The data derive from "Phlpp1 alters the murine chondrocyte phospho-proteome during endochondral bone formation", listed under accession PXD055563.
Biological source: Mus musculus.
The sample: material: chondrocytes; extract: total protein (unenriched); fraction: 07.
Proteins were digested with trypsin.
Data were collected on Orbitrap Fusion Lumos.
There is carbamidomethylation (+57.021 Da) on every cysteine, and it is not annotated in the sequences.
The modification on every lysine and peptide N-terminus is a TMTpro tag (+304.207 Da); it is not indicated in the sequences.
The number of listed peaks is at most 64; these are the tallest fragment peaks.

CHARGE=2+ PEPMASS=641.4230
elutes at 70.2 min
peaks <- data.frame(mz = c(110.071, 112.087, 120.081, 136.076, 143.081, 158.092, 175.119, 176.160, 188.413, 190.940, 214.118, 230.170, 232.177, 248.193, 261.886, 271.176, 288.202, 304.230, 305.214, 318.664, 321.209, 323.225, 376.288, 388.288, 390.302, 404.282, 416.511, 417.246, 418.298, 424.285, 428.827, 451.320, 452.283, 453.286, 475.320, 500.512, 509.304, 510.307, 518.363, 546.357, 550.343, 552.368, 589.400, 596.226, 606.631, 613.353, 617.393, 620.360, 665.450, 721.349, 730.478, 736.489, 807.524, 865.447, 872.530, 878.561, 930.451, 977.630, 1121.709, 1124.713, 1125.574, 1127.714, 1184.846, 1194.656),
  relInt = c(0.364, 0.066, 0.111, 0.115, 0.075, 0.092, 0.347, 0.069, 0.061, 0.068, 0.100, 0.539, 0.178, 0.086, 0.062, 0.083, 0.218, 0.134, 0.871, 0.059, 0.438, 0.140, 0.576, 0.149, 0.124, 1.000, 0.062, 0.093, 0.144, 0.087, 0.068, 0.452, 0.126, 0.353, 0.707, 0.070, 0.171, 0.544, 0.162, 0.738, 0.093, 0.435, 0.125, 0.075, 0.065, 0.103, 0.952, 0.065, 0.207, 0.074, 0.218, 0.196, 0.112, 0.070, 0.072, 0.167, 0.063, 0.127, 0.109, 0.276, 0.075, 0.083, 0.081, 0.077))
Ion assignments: internal-AA (143.081) | internal-AAA (214.118) | tag ion (305.214) | a1 (376.288) | b1 (404.282) | y1 (451.320) | b2 (475.320) | a3 (518.363) | b3 (546.357) | y2 (552.368) | a4 (589.400) | b4 (617.393) | y3 (665.450) | b5 (730.478) | y4 (736.489) | y5 (807.524) | y6 (878.561)
First choice: VAAALTK
Posterior probability: 85%
Next best: VAAAITK [10%]
Modified residues: only the fixed ones
Monoisotopic mass: 1280.8313 Da
Error: +0.1 ppm
Order taken from the database: none